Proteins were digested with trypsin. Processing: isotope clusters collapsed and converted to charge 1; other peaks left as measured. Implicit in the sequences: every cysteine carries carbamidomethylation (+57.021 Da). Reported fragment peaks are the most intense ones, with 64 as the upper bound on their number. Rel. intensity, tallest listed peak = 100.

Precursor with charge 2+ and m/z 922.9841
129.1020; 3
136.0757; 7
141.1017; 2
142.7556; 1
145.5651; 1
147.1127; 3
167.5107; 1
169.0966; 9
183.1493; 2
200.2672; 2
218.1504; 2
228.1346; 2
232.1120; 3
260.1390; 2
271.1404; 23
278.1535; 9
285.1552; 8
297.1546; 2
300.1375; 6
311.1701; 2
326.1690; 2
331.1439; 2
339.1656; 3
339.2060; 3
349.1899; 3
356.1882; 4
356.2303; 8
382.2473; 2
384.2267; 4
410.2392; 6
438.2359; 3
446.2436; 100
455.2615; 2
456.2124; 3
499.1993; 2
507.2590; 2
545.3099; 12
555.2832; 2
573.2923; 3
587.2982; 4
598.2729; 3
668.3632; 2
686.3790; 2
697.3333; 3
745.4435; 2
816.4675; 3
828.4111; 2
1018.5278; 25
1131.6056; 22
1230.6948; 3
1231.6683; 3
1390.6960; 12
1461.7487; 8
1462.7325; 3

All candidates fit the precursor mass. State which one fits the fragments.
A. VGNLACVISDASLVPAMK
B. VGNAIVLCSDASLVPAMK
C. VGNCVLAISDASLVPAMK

The answer is A. Matches among the b and y ions: 14 for A, 10 for B and 9 for C.

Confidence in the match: confident
Ions assigned:
446.2436  y4
1018.5278  y10
271.1404  b3
1131.6056  y11
545.3099  y5
1390.6960  y13
278.1535  y2
169.0966  int(PA)
1461.7487  y14
356.2303  a4
285.1552  int(GNL)
300.1375  int(PAM)
384.2267  b4
1230.6948  y12
816.4675  y8
129.1020  a2
697.3333  b7-NH3
598.2729  b6-NH3
147.1127  y1
349.1899  y3
438.2359  b5-NH3
455.2615  b5
331.1439  int(ACV)
141.1017  int(PA-CO)
228.1346  int(NL)